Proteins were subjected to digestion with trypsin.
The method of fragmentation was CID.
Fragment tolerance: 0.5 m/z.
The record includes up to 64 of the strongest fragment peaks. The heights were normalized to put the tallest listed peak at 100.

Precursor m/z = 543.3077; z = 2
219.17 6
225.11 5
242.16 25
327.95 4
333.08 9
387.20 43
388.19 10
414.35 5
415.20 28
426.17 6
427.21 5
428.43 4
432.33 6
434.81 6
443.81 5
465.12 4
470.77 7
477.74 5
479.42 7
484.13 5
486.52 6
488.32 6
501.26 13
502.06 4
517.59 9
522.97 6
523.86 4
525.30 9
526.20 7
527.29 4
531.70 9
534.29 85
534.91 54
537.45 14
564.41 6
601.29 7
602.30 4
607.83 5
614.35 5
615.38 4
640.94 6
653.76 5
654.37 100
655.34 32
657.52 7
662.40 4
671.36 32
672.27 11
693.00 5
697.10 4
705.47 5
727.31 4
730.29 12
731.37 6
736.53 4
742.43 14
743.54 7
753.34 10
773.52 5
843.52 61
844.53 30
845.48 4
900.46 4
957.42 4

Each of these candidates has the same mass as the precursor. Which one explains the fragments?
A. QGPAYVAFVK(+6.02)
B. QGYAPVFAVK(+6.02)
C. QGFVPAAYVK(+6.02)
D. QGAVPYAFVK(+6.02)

QGFVPAAYVK(+6.02), candidate C. The b and y ions that match come to 5 for A, 5 for B, 11 for C and 6 for D.

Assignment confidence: almost certain, 98%
Matched peaks: 333.08 b3; 415.20 y3; 501.26 a5; 534.29 prec-H2O++; 654.37 y6; 655.34 y6 isotope; 671.36 b7; 672.27 b7 isotope; 753.34 y7; 900.46 y8; 957.42 y9